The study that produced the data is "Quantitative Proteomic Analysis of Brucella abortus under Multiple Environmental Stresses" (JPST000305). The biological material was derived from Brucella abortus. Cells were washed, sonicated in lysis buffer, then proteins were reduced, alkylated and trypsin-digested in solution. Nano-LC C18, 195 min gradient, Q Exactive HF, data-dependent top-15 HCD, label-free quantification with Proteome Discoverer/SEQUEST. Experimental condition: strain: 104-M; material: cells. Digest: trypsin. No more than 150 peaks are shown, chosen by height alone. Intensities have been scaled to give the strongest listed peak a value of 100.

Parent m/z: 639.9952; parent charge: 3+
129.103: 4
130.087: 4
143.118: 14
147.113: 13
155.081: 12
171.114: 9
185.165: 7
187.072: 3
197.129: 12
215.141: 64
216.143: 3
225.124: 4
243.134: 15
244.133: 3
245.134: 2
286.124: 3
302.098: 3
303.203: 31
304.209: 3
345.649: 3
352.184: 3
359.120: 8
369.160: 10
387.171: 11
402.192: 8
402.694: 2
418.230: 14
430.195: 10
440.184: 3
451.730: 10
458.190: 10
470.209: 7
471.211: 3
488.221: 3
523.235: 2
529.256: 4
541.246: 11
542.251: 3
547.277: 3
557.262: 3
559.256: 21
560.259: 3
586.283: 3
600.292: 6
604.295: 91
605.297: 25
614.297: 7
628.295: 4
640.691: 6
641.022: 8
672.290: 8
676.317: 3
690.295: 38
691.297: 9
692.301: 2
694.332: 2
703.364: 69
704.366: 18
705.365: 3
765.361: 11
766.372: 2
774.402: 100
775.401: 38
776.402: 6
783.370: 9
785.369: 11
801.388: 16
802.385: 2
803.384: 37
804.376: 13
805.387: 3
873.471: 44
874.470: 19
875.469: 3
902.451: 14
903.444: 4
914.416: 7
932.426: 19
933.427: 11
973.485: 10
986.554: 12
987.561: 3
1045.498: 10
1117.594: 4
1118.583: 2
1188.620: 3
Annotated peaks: 147.113 [y1], 303.203 [y3], 418.230 [y4], 547.277 [y5], 604.295 [y6], 703.364 [y7], 352.184 [y7(2+)], 774.402 [y8], 873.471 [y9], 986.554 [y10], 1117.594 [y11], 1188.620 [y12], 243.134 [b2], 801.388 [b8], 932.426 [b9], 1045.498 [b10], 129.103 [y1-H2O], 130.087 [y1-NH3], 529.256 [y5-H2O], 586.283 [y6-H2O], 225.124 [b2-H2O], 783.370 [b8-H2O], 914.416 [b9-H2O], 215.141 [a2], 143.118 [int(VA-CO)], 155.081 [int(PG)], 171.114 [int(VA)], 187.072 [int(GE)], 245.134 [int(ML)], 286.124 [int(PGM)], 302.098 [int(GED)], 359.120 [int(GEDG)], 387.171 [int(PGMT)], 488.221 [int(PGMTT)], 559.256 [int(PGMTTA)], 216.143 [a2 13C], 304.209 [y3 13C], 560.259 [int(PGMTTA) 13C], 605.297 [y6 13C], 704.366 [y7 13C], 705.365 [y7 13C2], 775.401 [y8 13C], 776.402 [y8 13C2], 802.385 [b8 13C], 874.470 [y9 13C], 875.469 [y9 13C2], 933.427 [b9 13C], 987.561 [y10 13C]
First choice: ELPGMTTAMLVAVGEDGVK, probability 99%
Error: +2.6 ppm
Share of listed intensity explained: 72%
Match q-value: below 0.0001
Precursor neutral mass: 1916.964 Da